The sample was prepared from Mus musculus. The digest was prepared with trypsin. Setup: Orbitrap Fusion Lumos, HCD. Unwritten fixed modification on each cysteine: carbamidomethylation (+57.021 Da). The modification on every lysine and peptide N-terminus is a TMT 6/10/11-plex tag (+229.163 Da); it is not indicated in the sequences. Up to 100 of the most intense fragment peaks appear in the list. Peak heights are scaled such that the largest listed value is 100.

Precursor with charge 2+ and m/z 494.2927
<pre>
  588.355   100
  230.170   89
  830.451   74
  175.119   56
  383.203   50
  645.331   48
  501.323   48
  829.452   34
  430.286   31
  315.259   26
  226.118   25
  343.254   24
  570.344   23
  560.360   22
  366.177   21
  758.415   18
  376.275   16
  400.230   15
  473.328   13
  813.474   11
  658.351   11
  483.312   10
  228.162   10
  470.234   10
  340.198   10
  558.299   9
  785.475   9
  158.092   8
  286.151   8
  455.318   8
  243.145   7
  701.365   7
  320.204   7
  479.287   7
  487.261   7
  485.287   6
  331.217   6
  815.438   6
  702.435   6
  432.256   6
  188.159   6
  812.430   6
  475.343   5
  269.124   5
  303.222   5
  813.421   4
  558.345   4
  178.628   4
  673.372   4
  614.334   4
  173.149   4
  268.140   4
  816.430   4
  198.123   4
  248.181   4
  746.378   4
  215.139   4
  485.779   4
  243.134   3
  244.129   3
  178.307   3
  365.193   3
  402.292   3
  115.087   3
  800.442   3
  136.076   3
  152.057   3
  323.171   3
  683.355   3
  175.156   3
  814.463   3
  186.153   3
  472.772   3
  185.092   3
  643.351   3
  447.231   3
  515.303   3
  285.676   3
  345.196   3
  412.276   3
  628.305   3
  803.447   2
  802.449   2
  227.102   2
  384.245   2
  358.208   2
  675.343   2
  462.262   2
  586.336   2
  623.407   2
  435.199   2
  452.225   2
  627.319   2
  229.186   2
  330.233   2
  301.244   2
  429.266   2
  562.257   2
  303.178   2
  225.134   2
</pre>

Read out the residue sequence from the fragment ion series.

Given a precursor m/z of 494.2927 and a charge of 2+, the neutral mass equals 986.571 Da.

The y series goes from the C-terminus, and its starting value is water plus a proton (19.018):
y1 175.119: +156.101 = R
y2 303.178: +128.059 = Q
y3 400.230: +97.052 = P
y4 487.261: +87.031 = S
y5 558.299: +71.038 = A
y6 645.331: +87.032 = S
Beyond the last y ion, up to the whole peptide (MH+): 342.25 = L/I with the terminal +229.16

Starting from a proton (1.007), the b series reads from the N-terminus:
b1 343.254: +342.247 = L/I with the terminal +229.16
b2 430.286: +87.032 = S
b3 501.323: +71.037 = A
b4 588.355: +87.032 = S
Between the last b ion and the whole peptide (MH+ - H2O): 381.21 = an unread stretch

Match = ISASPQR, mass (calc.) = 986.571 Da. Caveat: nothing in these steps tells L from I.

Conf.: confident, 99%
Peaks accounted for: y1-NH3+ = 158.092, y1+ = 175.119, internal-SP = 185.092, internal-PQ-CO = 198.123, internal-PQ = 226.118, tag ion = 230.170, y2-NH3+ = 286.151, y2+ = 303.178, a1+ = 315.259, y6++ = 323.171, b1+ = 343.254, y3-NH3+ = 383.203, y3+ = 400.230, a2+ = 402.292, b2-H2O+ = 412.276, b2+ = 430.286, y4-NH3+ = 470.234, a3+ = 473.328, b3-H2O+ = 483.312, prec-H2O++ = 485.287, prec-NH3++ = 485.779, y4+ = 487.261, b3+ = 501.323, y5+ = 558.299, a4+ = 560.360, b4-H2O+ = 570.344, b4+ = 588.355, y6-H2O+ = 627.319, y6-NH3+ = 628.305, y6+ = 645.331